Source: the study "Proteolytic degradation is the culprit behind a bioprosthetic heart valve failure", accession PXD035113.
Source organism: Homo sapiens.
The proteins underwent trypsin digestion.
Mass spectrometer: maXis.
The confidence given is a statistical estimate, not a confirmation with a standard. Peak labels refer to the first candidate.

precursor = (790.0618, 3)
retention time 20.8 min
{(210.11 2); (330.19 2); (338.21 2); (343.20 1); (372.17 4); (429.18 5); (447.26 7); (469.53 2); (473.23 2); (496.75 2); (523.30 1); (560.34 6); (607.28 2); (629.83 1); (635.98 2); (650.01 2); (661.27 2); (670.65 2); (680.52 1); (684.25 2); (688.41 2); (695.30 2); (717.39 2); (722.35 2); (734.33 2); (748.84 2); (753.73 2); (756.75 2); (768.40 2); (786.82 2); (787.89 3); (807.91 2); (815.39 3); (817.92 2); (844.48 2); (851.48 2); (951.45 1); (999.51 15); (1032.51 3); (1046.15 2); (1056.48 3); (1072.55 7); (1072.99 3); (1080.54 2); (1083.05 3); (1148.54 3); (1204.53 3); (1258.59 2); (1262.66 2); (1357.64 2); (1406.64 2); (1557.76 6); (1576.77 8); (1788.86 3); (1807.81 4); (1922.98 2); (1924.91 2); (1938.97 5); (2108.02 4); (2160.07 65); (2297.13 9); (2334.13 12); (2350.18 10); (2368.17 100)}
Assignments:
447.26  y4
560.34  y5
688.41  y6
851.48  y7
768.40  y13^2+
817.92  y14^2+
2160.07  y19
1080.54  y19^2+
2297.13  y20
372.17  b3
429.18  b4
734.33  b7
1204.53  b11
695.30  b13^2+
2108.02  b19
343.20  y3-NH3
1922.98  y17-NH3
815.39  b8-H2O
2368.17  prec
First choice: AHYGGFTVQNEANKYQISVNK - 0.99
Chemical formula: C105H158N30O33 | Share of listed intensity explained: 62% | Backbone bonds with an ion: 13 of 20 | Species: Homo sapiens | Residues the ladder does not order: G5-T7, Q9-E11, A12-N13, S18-V19, N20-K21